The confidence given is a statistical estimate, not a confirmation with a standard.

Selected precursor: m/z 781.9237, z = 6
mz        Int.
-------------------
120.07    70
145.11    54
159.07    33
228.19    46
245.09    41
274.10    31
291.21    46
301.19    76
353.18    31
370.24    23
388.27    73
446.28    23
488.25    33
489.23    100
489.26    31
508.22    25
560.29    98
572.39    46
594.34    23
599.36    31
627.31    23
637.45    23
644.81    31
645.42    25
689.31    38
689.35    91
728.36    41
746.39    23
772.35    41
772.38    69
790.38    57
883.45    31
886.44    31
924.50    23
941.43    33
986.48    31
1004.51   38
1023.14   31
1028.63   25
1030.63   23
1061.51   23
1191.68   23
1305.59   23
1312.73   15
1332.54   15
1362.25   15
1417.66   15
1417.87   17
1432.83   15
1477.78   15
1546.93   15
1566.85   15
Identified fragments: 291.21 -> y1, 388.27 -> y2, 645.42 -> y8^2, 1417.87 -> y9, 1546.93 -> y10, 560.29 -> b4, 689.31 -> b5, 790.38 -> b6, 1004.51 -> b8, 1061.51 -> b9, 1305.59 -> b11, 772.35 -> b6-18, 886.44 -> b7-17, 986.48 -> b8-18, 572.39 -> internal SIVK(itraq4), 145.11 -> cleaved tag
Call: (itraq4)-TQDAETLTGDELLSIVK(itraq4)PM(ox)LVYTGM(ox)IEQLQQLFK(itraq4)PK(itraq4), probability 0.90
Modifications: an iTRAQ 4-plex tag on the N-terminus, an iTRAQ 4-plex tag on K17, oxidation on M19, oxidation on M25, an iTRAQ 4-plex tag on K34 and an iTRAQ 4-plex tag on K36
Chemical formula: C199[13C]12H349N47[15N]4O63S2
Precursor mass error: -8.8 ppm
Cleavages seen: 11 of 35

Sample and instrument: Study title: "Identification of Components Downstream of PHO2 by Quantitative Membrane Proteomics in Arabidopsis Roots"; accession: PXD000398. Derived from Arabidopsis thaliana. Proteolysis: trypsin. Recorded on TripleTOF 5600.